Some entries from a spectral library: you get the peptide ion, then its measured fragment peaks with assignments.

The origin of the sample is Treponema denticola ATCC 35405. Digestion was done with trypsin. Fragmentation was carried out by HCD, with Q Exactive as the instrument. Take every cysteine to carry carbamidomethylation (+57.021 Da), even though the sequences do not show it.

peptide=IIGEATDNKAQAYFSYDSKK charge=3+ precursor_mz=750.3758
120.081 | 9 immonium F
129.102 | 47 y1-H2O
130.086 | 6 y1-NH3
136.076 | 15 immonium Y
141.066 | 3
147.113 | 9 y1
159.077 | 4 int(GE-CO)
171.113 | 6 int(IG)
173.092 | 4 int(AT)
187.072 | 16 int(GE)
198.124 | 4 int(SK-H2O)
199.181 | 100 a2
200.103 | 3 int(AQ)
207.113 | 3 int(AY-CO)
209.093 | 3
216.134 | 15 int(SK)
221.104 | 3
223.107 | 3 int(SY-CO)
226.119 | 7
227.176 | 22 b2
235.108 | 4 int(AY)
243.146 | 6 int(NK)
251.102 | 3 int(SY)
258.109 | 11 int(GEA)
270.108 | 3
271.140 | 3 int(AQA)
275.208 | 8 y2
283.145 | 3
284.197 | 7 b3
300.156 | 4 int(IGE)
313.150 | 6 int(DSK-H2O)
323.135 | 5
331.161 | 3 int(DSK)
341.146 | 6
362.240 | 20 y3
366.130 | 5 int(SYD)
371.194 | 3 int(IGEA)
424.184 | 3
477.268 | 9 y4
512.246 | 3
513.192 | 3
530.260 | 3
550.289 | 4
581.262 | 3
640.330 | 8 y5
727.364 | 17 y6
729.358 | 3
769.348 | 5
770.338 | 5
775.389 | 3 y13^2
787.359 | 6
874.431 | 15 y7
883.422 | 3 y15^2
915.419 | 3
919.444 | 3
986.450 | 3
1003.465 | 5 y18-NH3^2
1011.976 | 7 y18^2
1037.496 | 11 y8
1108.531 | 13 y9
1219.569 | 6 y10-NH3
1236.590 | 7 y10
1307.628 | 17 y11
1435.726 | 3 y12
Certainty: 0.99

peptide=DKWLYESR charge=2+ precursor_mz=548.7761
120.081 | 35
129.066 | 5
129.102 | 100
130.087 | 12
136.076 | 26 immonium Y
141.066 | 5
143.082 | 5
147.113 | 18
154.050 | 7
158.093 | 11 y1-NH3
159.092 | 14 immonium W
169.134 | 4
173.129 | 5
175.119 | 41 y1
181.061 | 6
183.149 | 4
184.108 | 9
186.124 | 3
196.145 | 23
197.129 | 15
198.123 | 4
200.140 | 4
201.124 | 7
207.113 | 8
209.092 | 19
212.103 | 5
214.155 | 13
215.139 | 3
217.136 | 4
224.140 | 5
225.124 | 4
226.119 | 28 b2-H2O
227.101 | 5 b2-NH3
228.134 | 5
233.129 | 6
233.165 | 3
242.151 | 4
244.129 | 12 b2
245.124 | 9 y2-NH3
249.160 | 6
255.149 | 4
261.124 | 4
261.159 | 4
262.151 | 29 y2
272.176 | 8
283.141 | 9
293.113 | 4
300.172 | 6
311.173 | 4
391.195 | 4 y3
401.180 | 4
412.199 | 4 b3-H2O
430.207 | 9 b3
484.324 | 6
519.256 | 9
554.257 | 25 y4
583.317 | 4
620.300 | 14
667.342 | 38 y5
729.297 | 4
767.370 | 7
836.413 | 7
853.421 | 44 y6
854.407 | 31
Certainty: 0.99

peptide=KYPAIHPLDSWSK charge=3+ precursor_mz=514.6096
120.081 | 21
129.102 | 100 y1-H2O
130.065 | 16
130.086 | 16 y1-NH3
132.080 | 1
136.076 | 24 immonium Y
141.102 | 11
147.113 | 14 y1
159.092 | 20 immonium W
162.102 | 4
166.061 | 4
169.097 | 29
175.119 | 4
183.149 | 11
211.144 | 5
216.134 | 6 y2-H2O
223.155 | 7
231.098 | 4
233.165 | 6
234.124 | 2
234.145 | 17 y2
235.119 | 6
246.124 | 2
247.144 | 14
251.150 | 7
254.187 | 3
261.124 | 3
274.122 | 2
274.155 | 6 b2-H2O
275.139 | 4 b2-NH3
282.181 | 13 int(PAI)
288.145 | 2
292.166 | 5 b2
310.176 | 4
322.187 | 4 int(AIH)
326.171 | 12 int(PLD)
330.192 | 4
332.161 | 5 int(YPA)
350.183 | 9
360.140 | 6
391.244 | 10
395.192 | 4
413.203 | 8 int(PLDS)
416.714 | 3 y7^2
419.241 | 13 int(PAIH)
420.226 | 6 y3
463.229 | 3 int(HPLD)
476.237 | 3 y8-H2O^2
485.242 | 3 y8^2
507.257 | 11 y4
571.289 | 8
581.274 | 3
582.295 | 3
599.281 | 3 int(PLDSW)
622.284 | 9 y5
625.832 | 2 y11^2
735.368 | 8 y6
744.401 | 2
768.379 | 5
814.414 | 4 y7-H2O
831.440 | 3
832.421 | 33 y7
951.467 | 4 y8-H2O
969.479 | 4 y8
Certainty: 0.99

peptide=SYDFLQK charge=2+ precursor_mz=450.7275
120.081 | 16 immonium F
128.107 | 5
129.066 | 2
129.102 | 23 y1-H2O
130.065 | 1
130.087 | 10 y1-NH3
131.118 | 2
135.068 | 2
136.076 | 45 immonium Y
136.087 | 1
141.102 | 1
143.118 | 2
147.113 | 13 y1
160.076 | 7
169.098 | 1
169.134 | 4
173.129 | 20
175.119 | 6
177.103 | 1
178.086 | 16
183.150 | 5
186.123 | 4
187.145 | 4
197.129 | 5
201.124 | 2
211.144 | 5
223.108 | 100 a2
227.102 | 1
233.165 | 4 int(FL-CO)
235.108 | 19 int(DF-CO)
239.151 | 5
240.135 | 5
242.150 | 7 int(LQ)
251.103 | 7 b2
257.161 | 14 y2-H2O
258.145 | 22 y2-NH3
260.197 | 4
261.160 | 2 int(FL)
263.103 | 25 int(DF)
275.172 | 10 y2
279.097 | 4 int(YD)
290.146 | 3
294.182 | 2
324.229 | 1
327.131 | 3
353.218 | 3
365.218 | 2
366.129 | 4 b3
376.187 | 7 int(DFL)
388.256 | 7 y3
426.167 | 3 int(YDF)
433.277 | 3
463.770 | 1
470.335 | 6
518.297 | 1 y4-NH3
535.323 | 6 y4
633.328 | 2 y5-NH3
650.352 | 10 y5
659.377 | 3
730.414 | 2
926.530 | 2
Certainty: 0.99

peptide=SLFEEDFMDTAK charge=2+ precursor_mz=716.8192
120.081 | 69 immonium F
128.107 | 4
129.102 | 11 y1-H2O
130.086 | 6 y1-NH3
136.076 | 5
143.118 | 7
147.113 | 10 y1
171.113 | 7
173.129 | 100 a2
175.119 | 2
185.165 | 2
186.092 | 3
199.071 | 2 int(DT-H2O)
201.124 | 53 b2
207.113 | 3
217.082 | 4 int(DT)
218.150 | 5 y2
228.134 | 8
233.165 | 3
235.108 | 5 int(DF-CO)
241.081 | 2
242.150 | 3
244.166 | 3
245.077 | 4 int(ED)
249.123 | 14 int(FE-CO)
254.150 | 2
263.103 | 3 int(DF)
277.118 | 11 int(FE)
278.152 | 5
285.155 | 3
300.192 | 7
301.189 | 2 y3-H2O
311.172 | 4
313.224 | 4
319.198 | 11 y3
341.218 | 2
348.124 | 2 int(MDT)
356.109 | 3
374.131 | 2
375.170 | 4
387.188 | 3
392.144 | 3 int(EDF)
392.194 | 10
394.144 | 3 int(DFM)
410.238 | 2
416.213 | 2 y4-H2O
434.225 | 9 y4
475.185 | 2
503.179 | 4
505.281 | 2
521.187 | 3 int(FEED)
562.304 | 4
565.265 | 6 y5
663.350 | 9
712.334 | 6 y6
778.375 | 6
827.359 | 4 y7
891.462 | 6
956.403 | 6 y8
1061.560 | 4
1067.428 | 3 y9-H2O
1085.446 | 3 y9
1132.604 | 3
1232.503 | 2 y10
Certainty: 0.99

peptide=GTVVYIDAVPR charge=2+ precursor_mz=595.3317
120.081 | 48
127.087 | 6
129.102 | 66
130.087 | 21
131.082 | 8 a2
136.076 | 85 immonium Y
140.082 | 6
141.066 | 13 b2-H2O
143.118 | 8 int(AV-CO)
147.113 | 27
155.082 | 8
155.118 | 13
158.093 | 10 y1-NH3
159.077 | 15 b2
159.092 | 8
169.134 | 6 int(VP-CO)
171.077 | 8
171.113 | 7 int(AV)
171.150 | 15 int(VV-CO)
173.092 | 7
173.129 | 10 int(TV-CO)
175.119 | 41 y1
183.077 | 10
185.091 | 7
187.072 | 7 int(DA)
187.108 | 8
189.087 | 11
195.113 | 7
197.129 | 8 int(VP)
199.144 | 8 int(VV)
201.124 | 10 int(TV)
212.140 | 13
213.087 | 6
215.139 | 8
217.082 | 10
226.119 | 8
235.144 | 13 int(VY-CO)
240.135 | 100 b3-H2O
244.167 | 7
245.129 | 6
249.160 | 16 int(YI-CO)
255.146 | 45 y2-NH3
258.145 | 27 b3
263.139 | 10 int(VY)
272.172 | 41 y2
277.155 | 7 int(YI)
281.125 | 9
286.140 | 8 int(DAV)
294.181 | 6
300.155 | 9 int(IDA)
304.131 | 6
371.238 | 10 y3
392.183 | 13 int(YID)
403.200 | 6
442.278 | 89 y4
463.219 | 10 int(YIDA)
474.276 | 7
557.305 | 38 y5
630.377 | 9
645.323 | 6
670.389 | 40 y6
833.453 | 75 y7
860.466 | 7
932.522 | 28 y8
Certainty: 0.99